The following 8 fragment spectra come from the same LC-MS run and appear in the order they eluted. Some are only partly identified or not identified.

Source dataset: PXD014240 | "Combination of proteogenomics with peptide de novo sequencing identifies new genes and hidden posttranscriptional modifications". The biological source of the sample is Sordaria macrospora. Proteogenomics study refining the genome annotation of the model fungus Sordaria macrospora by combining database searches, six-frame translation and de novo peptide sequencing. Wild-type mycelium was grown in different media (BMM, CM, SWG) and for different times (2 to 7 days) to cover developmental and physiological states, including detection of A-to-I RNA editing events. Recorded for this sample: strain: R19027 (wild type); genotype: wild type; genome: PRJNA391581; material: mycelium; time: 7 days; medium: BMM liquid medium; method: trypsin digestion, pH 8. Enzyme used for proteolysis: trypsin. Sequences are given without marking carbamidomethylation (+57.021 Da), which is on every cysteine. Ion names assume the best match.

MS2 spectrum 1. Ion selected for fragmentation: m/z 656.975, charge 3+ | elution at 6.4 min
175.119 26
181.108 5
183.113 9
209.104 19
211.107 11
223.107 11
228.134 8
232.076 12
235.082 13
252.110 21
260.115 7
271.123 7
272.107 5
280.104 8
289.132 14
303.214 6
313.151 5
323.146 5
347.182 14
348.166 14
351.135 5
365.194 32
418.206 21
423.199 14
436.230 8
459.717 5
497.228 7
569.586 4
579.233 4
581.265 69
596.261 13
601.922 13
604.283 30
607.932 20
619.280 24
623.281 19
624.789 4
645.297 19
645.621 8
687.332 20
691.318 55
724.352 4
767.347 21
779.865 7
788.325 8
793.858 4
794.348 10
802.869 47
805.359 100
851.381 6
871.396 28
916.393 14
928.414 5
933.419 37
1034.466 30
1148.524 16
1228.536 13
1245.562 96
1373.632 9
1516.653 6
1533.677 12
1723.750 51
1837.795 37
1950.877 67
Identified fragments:
805.359	y6
1245.562	y10
581.265	y14³⁺
691.318	y5
1723.750	y14-H2O
802.869	y13²⁺
1837.795	y15-H2O
933.419	y7
365.194	b3
604.283	y4
1034.466	y8
871.396	y14²⁺
175.119	y1
619.280	y15³⁺
418.206	y3
252.110	internal-NH
767.347	y12²⁺
687.332	y11²⁺
623.281	y10²⁺
209.104	internal-HA
1148.524	y9
916.393	y7-NH3
347.182	b3-H2O
348.166	b3-NH3
289.132	internal-CK
1228.536	y10-NH3
596.261	b5
1533.677	y12
232.076	internal-AC
211.107	b2-NH3
794.348	y13-NH3²⁺
436.230	b4
228.134	b2
788.325	y6-NH3
497.228	internal-HACK
1516.653	y12-NH3
459.717	b8-NH3²⁺
181.108	internal-HA-CO
313.151	internal-PNT
323.146	internal-NHA
928.414	y15²⁺
793.858	y13-H2O²⁺
724.352	b6
579.233	b5-NH3
Interpretation: INHACKPNTQNSWNER
Confidence: 0.99
Also possible: none close

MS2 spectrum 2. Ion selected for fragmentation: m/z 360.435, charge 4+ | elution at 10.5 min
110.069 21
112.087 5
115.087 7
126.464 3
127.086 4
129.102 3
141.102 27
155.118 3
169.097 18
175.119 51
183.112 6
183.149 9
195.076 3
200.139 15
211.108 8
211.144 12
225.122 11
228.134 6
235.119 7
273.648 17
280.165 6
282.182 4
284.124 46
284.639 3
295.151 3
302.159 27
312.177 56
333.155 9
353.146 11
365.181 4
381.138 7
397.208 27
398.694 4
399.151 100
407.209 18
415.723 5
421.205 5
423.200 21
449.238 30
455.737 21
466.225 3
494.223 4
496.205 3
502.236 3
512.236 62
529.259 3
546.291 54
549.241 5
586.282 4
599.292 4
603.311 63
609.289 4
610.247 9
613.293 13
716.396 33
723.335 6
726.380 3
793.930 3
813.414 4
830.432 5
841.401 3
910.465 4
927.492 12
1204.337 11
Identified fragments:
399.151	internal-PADD
603.311	y5
512.236	b5
312.177	y2
546.291	y4
175.119	y1
284.124	internal-PAD
716.396	y6
449.238	y3
141.102	internal-PA-CO
397.208	b4
302.159	y5²⁺
110.069	immonium H
455.737	y8-NH3²⁺
407.209	y7-NH3²⁺
169.097	internal-PA
273.648	y4²⁺
200.139	internal-NL-CO
927.492	y8
211.144	b2
225.122	y3²⁺
183.149	a2
610.247	internal-PADDPN
235.119	internal-PH
723.335	b7
228.134	internal-NL
112.087	immonium R-NH3
415.723	y7²⁺
830.432	y7
609.289	b6
282.182	b3
586.282	y5-NH3
910.465	y8-NH3
494.223	b5-H2O
813.414	y7-NH3
496.205	internal-PADDP
529.259	y4-NH3
295.151	y2-NH3
Interpretation: IPADDPNLGPHHR
Confidence: 0.95
Also possible: none close

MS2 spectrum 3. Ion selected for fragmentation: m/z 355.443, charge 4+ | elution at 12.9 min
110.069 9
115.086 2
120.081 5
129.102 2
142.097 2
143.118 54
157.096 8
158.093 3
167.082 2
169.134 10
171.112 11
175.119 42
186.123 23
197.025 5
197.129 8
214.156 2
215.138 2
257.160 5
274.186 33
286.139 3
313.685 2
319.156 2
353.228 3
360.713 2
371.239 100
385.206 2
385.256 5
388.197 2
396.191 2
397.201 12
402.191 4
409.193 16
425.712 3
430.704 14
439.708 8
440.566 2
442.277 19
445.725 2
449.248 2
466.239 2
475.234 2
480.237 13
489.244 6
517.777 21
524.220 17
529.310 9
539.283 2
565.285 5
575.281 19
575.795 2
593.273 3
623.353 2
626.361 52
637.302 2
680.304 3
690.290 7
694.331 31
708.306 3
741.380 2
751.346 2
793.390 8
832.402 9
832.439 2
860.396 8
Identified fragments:
371.239	y3
143.118	internal-GL-CO
626.361	y6
175.119	y1
274.186	y2
186.123	y3²⁺
517.777	y9²⁺
442.277	y4
524.220	internal-DHRD
409.193	internal-DHR
480.237	b9-H2O²⁺
397.201	b7²⁺
171.112	internal-GL
169.134	internal-PV-CO
529.310	y5
110.069	immonium H
197.129	internal-PV
157.096	b2
793.390	b7
489.244	b9²⁺
257.160	y2-NH3
286.139	internal-GLD
353.228	y3-H2O
158.093	y1-NH3
449.248	y8²⁺
445.725	b8²⁺
129.102	a2
741.380	y7
313.685	y6²⁺
385.206	b4
388.197	b7-H2O²⁺
440.566	y12³⁺
Interpretation: VGLDHRDPSAPVR
Confidence: 0.99
Also possible: none close

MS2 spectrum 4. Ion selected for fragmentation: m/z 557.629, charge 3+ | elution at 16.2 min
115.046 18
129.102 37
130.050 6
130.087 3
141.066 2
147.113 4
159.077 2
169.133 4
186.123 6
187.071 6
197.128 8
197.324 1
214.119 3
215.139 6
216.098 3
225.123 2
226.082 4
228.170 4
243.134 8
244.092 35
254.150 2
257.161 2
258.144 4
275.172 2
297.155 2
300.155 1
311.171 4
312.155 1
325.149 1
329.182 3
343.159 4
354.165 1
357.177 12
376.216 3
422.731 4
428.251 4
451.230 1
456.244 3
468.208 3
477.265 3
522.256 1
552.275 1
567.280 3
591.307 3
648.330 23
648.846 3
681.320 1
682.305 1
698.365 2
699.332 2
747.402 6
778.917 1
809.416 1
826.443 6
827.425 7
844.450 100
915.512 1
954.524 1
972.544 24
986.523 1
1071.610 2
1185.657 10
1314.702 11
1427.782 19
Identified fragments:
129.102	y1-H2O
357.177	b3
1314.702	y11
1185.657	y10
827.425	b7
147.113	y1
648.846	y11-H2O²⁺
468.208	b4-H2O
130.087	y1-NH3
329.182	a3
698.365	b6
225.123	b2-NH3
809.416	b7-H2O
Interpretation: QIDELVEAIVWPMK
Confidence: 0.75
Also possible: none close

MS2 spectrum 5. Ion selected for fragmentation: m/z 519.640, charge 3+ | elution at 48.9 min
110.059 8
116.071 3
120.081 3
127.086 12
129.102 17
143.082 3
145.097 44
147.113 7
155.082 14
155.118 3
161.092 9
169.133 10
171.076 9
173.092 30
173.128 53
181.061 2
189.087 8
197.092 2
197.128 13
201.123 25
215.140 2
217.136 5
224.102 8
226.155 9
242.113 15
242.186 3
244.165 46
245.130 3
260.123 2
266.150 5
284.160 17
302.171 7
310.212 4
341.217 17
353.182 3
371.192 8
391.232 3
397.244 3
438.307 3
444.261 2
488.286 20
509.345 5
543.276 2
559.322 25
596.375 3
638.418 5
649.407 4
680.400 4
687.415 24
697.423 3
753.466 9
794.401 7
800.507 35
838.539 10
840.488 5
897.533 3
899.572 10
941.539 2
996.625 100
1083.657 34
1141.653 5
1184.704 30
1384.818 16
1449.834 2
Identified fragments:
996.625	y9
173.128	internal-SL-CO
244.165	y2
145.097	a2
800.507	y7
1083.657	y10
173.092	b2
1184.704	y11
559.322	y5
201.123	internal-SL
687.415	y6
488.286	y4
284.160	internal-SPV
129.102	y1-H2O
1384.818	y13
242.113	b3-H2O
155.082	b2-H2O
197.128	internal-PV
899.572	y8
169.133	internal-PV-CO
161.092	internal-TS-CO
226.155	y2-H2O
171.076	internal-TS-H2O
189.087	internal-TS
147.113	y1
302.171	internal-TSL
509.345	internal-PVLKA
266.150	internal-SPV-H2O
310.212	internal-PVL
242.186	internal-LK
438.307	internal-PVLK
397.244	internal-SPVL
391.232	y3
245.130	internal-PF
120.081	immonium F
215.140	internal-LT
444.261	internal-KAPF
543.276	b6-H2O
260.123	b3
Interpretation: ATSLTSPVLKAPFPK
Confidence: 0.99
Also possible: none close

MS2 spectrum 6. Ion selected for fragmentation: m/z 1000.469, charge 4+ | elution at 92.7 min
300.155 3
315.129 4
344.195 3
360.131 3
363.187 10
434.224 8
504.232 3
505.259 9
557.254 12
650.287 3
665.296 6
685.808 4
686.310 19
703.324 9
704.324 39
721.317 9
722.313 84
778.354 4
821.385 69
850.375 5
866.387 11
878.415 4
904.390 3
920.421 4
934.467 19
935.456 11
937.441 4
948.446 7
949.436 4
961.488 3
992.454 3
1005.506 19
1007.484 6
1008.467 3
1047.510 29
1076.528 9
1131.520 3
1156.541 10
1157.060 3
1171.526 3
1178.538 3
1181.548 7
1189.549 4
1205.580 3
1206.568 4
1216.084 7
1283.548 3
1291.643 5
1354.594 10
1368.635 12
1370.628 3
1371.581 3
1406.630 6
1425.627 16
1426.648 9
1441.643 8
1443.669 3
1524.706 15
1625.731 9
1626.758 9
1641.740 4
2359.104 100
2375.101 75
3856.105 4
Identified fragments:
722.313	y7
2375.101	y23
821.385	y8
704.324	b6
1047.510	b9
934.467	y9
686.310	b6-H2O
1005.506	y10
557.254	b5
1368.635	y13
363.187	y3
1076.528	y11
505.259	y5
703.324	internal-PFVMNN
434.224	y4
948.446	b8
665.296	y6
1406.630	b12
315.129	internal-GEQ
1205.580	y12
344.195	internal-PFV
300.155	b3
360.131	internal-MNN
1178.538	b10
Interpretation: LGEQEFPFVMNNFAPPDM[+15.9949]VGHTGVYEAAIVGCAATDK
Confidence: 0.85
Also possible: LGEQEFPFVM[+15.9949]NNFAPPDMVGHTGVYEAAIVGCAATDK (0.15)

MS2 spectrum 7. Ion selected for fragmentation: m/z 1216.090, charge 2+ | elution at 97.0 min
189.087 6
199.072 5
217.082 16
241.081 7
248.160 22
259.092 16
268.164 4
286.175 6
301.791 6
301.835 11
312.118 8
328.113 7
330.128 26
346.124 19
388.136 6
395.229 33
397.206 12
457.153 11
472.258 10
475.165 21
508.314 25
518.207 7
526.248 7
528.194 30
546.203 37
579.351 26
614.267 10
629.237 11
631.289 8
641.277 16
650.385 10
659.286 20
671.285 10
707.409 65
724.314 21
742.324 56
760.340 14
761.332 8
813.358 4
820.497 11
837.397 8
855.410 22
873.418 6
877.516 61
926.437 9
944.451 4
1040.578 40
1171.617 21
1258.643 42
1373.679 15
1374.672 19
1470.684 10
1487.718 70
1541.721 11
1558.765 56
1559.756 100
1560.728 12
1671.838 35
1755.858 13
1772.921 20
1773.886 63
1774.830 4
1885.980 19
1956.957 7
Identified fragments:
1559.756	y15 iso1
1487.718	y14
707.409	y7
877.516	y9
742.324	b7-H2O
1558.765	y15
1258.643	y12
1040.578	y10
546.203	b5
1671.838	y16
395.229	y3
528.194	b5-H2O
579.351	y5
330.128	internal-EEA
508.314	y4
248.160	y2
855.410	b8-H2O
475.165	b4
1171.617	y11
659.286	b6
346.124	b3
1885.980	y18
1374.672	y13 iso1
641.277	b6-H2O
217.082	b2
259.092	internal-EE
1373.679	y13
760.340	b7
1755.858	y17-NH3
1541.721	y15-NH3
820.497	y8
457.153	b4-H2O
650.385	y6
1470.684	y14-NH3
926.437	b9-H2O
312.118	internal-EEA-H2O
631.289	a6
328.113	b3-H2O
241.081	internal-EE-H2O
518.207	a5
388.136	internal-EEE
189.087	a2
873.418	b8
286.175	internal-ALT
199.072	b2-H2O
944.451	b9
268.164	internal-ALT-H2O
Interpretation: SEEEALTLANDSMYGLGAALFTK
Confidence: 0.99
Also possible: none close

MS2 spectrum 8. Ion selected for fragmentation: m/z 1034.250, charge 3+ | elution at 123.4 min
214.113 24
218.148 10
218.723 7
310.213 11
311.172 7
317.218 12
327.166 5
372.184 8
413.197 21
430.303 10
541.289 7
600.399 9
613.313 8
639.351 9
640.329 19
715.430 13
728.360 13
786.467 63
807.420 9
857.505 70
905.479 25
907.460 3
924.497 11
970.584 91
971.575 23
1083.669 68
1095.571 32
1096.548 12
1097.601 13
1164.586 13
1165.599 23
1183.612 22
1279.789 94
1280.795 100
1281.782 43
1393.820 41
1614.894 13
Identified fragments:
1280.795	y13 iso1
1279.789	y13
970.584	y10
857.505	y9
1083.669	y11
786.467	y8
1393.820	y14
1095.571	b12
905.479	b10-H2O
413.197	internal-PISD
640.329	internal-PISDLN
715.430	y7
1164.586	b13-H2O
317.218	y3
218.148	y2
430.303	y4
600.399	y6
372.184	b4
327.166	internal-GTPA
Interpretation: NVGTPAGNLVTASPISDLNPVLLAADAVLVAK
Confidence: 0.90
Also possible: none close